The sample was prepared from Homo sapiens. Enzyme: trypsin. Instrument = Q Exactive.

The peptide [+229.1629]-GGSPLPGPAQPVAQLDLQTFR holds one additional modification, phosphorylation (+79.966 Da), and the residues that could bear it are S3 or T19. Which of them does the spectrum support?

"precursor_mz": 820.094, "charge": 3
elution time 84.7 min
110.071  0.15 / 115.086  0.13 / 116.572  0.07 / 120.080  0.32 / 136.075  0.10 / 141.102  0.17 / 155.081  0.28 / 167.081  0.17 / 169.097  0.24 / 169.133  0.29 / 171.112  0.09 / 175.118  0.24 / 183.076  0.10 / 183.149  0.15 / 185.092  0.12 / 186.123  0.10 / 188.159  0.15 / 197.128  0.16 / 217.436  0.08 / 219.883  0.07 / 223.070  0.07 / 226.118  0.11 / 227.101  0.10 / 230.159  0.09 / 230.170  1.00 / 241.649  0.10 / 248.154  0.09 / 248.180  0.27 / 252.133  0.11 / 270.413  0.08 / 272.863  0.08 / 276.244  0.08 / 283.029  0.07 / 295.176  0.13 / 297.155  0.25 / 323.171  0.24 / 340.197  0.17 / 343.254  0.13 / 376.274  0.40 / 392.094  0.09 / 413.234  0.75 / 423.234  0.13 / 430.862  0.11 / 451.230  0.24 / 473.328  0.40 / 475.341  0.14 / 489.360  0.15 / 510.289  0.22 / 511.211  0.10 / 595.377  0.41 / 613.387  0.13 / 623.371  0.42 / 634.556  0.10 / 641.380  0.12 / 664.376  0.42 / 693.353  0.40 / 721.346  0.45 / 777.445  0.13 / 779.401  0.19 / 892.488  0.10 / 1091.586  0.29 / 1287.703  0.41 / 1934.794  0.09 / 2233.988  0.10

The signal assigned to y5 at 664.376, b5 at 721.346 and y6 at 779.401 is compatible with S3 and not with T19. The site is S3, that is, [+229.1629]-GGS[+79.9663]PLPGPAQPVAQLDLQTFR.

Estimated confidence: 0.99
Fragment ions: imm. F = 120.080 | y1 = 175.118 | internal-GPA = 226.118 | tag ion = 230.170 | internal-PGP = 252.133 | internal-PAQ = 297.155 | internal-PGPA = 323.171 | b3-H3PO4 = 413.234 | y3 = 423.234 | internal-PGPAQ = 451.230 | b4-H3PO4 = 510.289 | b3 = 511.211 | b5-H3PO4 = 623.371 | y5 = 664.376 | a5 = 693.353 | b5 = 721.346 | b7-H3PO4 = 777.445 | y6 = 779.401 | y7 = 892.488 | y9 = 1091.586 | y11 = 1287.703